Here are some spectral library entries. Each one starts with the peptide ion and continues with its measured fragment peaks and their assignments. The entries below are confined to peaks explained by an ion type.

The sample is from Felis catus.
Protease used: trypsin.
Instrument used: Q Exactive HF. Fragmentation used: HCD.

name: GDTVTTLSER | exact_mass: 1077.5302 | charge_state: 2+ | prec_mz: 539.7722
Product m/z;RelativeIntensity (%);annotation
84.045;37;imm. E-H2O
86.097;100;imm. L/I
102.056;26;imm. E
173.056;13;b_2
175.120;37;y_1
256.093;40;b_3-H2O
274.103;39;b_3
304.161;7;y_2
391.196;18;y_3
504.277;16;y_4
605.326;31;y_5
688.362;8;b_7
706.373;100;y_6
805.444;14;y_7
END
P(correct): 99%